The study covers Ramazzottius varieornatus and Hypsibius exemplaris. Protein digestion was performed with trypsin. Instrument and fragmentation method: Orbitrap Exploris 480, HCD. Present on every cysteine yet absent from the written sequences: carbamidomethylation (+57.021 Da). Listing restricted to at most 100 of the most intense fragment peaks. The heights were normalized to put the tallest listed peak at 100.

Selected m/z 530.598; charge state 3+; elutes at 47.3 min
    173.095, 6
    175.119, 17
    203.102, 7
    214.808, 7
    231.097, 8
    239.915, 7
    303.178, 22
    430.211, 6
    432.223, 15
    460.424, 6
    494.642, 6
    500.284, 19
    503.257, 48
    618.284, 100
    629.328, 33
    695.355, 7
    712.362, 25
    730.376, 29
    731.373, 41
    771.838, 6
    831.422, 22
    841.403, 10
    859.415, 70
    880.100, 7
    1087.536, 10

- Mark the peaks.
  - y1, 175.119
- ET-CO internal, 203.102
- ET internal, 231.097
- y2, 303.178
- b7++, 430.211
- y3, 432.223
- b4, 500.284
- y4, 503.257
- y5, 618.284
- b5, 629.328
- b6-H2O, 712.362
- b6, 730.376
- y6, 731.373
- a7, 831.422
- b7-H2O, 841.403
- b7, 859.415
- b9, 1087.536

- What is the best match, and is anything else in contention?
  TRELETELDAEQR [very strong]

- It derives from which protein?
  Myosin heavy chain (RvY_17692, A0A1D1W301, Ramazzottius varieornatus), residues 1826 to 1838 (not unique: other genes encoding it, 1).

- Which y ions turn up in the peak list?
  y1, y2, y3, y4, y5 and y6.

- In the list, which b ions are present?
  b4, b5, b6, b7 and b9.

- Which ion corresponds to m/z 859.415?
  m/z 859.415: b7, the first 7 residues (TRELETE), charge 1+.